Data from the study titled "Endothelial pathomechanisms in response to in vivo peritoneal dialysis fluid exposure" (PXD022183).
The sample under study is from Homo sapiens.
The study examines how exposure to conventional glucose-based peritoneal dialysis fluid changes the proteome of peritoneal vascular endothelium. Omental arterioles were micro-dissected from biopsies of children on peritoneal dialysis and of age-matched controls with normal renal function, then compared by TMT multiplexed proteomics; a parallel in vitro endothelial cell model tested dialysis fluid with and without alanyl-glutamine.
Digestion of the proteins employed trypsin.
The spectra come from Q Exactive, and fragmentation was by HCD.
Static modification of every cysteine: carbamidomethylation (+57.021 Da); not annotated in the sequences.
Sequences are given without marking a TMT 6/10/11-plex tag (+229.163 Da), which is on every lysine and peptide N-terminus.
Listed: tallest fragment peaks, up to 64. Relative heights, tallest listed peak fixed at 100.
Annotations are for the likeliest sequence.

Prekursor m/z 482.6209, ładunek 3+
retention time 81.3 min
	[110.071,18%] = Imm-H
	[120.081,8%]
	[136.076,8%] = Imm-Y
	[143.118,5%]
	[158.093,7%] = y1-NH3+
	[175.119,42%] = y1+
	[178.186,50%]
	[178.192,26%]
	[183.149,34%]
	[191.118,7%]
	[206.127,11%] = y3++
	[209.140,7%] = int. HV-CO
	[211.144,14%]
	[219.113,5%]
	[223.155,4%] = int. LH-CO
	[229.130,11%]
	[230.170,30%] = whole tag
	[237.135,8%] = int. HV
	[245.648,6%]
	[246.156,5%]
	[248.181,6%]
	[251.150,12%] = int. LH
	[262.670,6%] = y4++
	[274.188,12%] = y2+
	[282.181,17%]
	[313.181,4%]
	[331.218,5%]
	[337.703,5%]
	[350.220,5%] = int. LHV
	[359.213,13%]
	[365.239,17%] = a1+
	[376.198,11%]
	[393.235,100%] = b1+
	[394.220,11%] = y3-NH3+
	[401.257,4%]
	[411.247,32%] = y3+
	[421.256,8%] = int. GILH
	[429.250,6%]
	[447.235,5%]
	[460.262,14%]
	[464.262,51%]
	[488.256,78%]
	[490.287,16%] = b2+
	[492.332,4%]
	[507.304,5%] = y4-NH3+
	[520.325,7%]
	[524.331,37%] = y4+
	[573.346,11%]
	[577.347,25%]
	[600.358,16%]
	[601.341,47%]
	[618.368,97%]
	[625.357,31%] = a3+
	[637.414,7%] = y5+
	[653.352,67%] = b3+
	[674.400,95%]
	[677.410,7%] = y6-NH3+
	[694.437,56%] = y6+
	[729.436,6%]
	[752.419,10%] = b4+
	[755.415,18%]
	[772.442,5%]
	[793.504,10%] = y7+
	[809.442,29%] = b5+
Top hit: YPYVGILHVR, firm, 99%
Modifications: only the fixed ones
Calculated monoisotopic mass: 1444.8394 Da
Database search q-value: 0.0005
From protein: LEM domain-containing protein 2 (LEMD2, Q8NC56)
Species: Homo sapiens
Precursor neutral mass: 1444.841 Da